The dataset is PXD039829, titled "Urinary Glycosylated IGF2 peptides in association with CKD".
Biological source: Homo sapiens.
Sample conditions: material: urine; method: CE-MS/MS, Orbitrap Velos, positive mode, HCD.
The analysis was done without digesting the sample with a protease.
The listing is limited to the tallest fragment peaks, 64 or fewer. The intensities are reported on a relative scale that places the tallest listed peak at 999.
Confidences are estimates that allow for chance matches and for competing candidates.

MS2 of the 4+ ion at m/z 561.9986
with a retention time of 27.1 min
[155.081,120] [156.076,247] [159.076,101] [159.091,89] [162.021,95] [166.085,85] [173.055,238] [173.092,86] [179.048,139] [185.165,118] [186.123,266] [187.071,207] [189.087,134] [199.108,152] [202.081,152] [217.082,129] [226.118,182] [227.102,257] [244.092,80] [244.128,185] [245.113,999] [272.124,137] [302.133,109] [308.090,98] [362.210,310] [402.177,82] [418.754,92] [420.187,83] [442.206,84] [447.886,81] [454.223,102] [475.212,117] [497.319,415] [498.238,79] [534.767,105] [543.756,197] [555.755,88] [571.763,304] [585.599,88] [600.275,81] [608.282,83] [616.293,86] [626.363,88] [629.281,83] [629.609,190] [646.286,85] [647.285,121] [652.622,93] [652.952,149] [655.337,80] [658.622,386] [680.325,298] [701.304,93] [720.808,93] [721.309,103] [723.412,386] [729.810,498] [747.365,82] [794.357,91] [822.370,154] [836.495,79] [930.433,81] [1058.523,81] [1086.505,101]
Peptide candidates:
#1 DGVSGGEGKGGSDGGGSHRKEGEE (prob. 0.90)
Molecular formula: C86H137N31O40; Calculated monoisotopic mass: 2243.9639 Da; Bonds covered: 9 of 23; Organism: Homo sapiens; Measured neutral mass: 2243.965 Da; Order taken from the database: D1-G2, G5-E7, G8-K9, G11-S12, G14-H18, R19-E24
Fragment assignments: y15²⁺ 729.81 | y21³⁺ 658.62 | y11²⁺ 571.76 | b2 173.06 | y20³⁺ 629.61 | a3 244.13 | y17²⁺ 822.37 | internal-SGG 202.08 | b3 272.12 | y15-NH3²⁺ 721.31 | y14²⁺ 701.30 | y15-H2O²⁺ 720.81 | y12²⁺ 629.28 | y6 747.37 | internal-GGE 244.09